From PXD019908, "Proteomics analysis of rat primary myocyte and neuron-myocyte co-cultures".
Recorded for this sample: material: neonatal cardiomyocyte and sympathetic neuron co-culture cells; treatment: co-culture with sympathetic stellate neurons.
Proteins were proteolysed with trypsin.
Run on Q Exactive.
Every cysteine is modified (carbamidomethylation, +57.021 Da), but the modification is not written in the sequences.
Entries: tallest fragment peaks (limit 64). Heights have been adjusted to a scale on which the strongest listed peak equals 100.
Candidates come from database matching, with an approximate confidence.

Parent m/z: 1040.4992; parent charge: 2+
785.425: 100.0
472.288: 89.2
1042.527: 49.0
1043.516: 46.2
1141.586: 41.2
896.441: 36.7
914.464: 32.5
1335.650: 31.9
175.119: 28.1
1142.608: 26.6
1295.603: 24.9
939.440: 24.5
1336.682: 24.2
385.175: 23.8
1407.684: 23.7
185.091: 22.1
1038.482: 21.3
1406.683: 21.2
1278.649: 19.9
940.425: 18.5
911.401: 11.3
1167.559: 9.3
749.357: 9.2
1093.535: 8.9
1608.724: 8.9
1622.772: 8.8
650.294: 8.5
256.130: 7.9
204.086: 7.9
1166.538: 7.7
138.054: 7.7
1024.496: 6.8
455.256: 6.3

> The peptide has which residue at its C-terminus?
R = arginine.

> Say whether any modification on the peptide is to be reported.
No.

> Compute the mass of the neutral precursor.
It is 2078.984 Da, since (m/z − 1.00728) × 2 gives that value.

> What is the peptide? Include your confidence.
TTSPATDAGHVQEPSEPSLR 99%

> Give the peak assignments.
785.425 (y7) | 472.288 (y4) | 1042.527 (y9) | 1141.586 (y10) | 896.441 (y8-18) | 914.464 (y8) | 1335.650 (y12) | 175.119 (y1) | 1295.603 (b13) | 939.440 (y18(2+)) | 1407.684 (y13 M+1) | 185.091 (b2-18) | 1038.482 (b11) | 1406.683 (y13) | 1278.649 (y11) | 1608.724 (b16) | 1622.772 (y15) | 256.130 (internal SPA) | 1166.538 (b12) | 1024.496 (y9-18) | 455.256 (y4-17)

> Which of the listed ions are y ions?
y1, y4, y7, y8, y9, y10, y11, y12, y13, y15 and y18.

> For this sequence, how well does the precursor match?
The calculated m/z equals 1040.5007; accordingly, the error equals -1.5 ppm.

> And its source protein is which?
Aminoacyl tRNA synthase complex-interacting multifunctional protein 2 (Aimp2, Q32PX2), residues 34 to 53.

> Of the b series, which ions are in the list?
b11, b12, b13 and b16.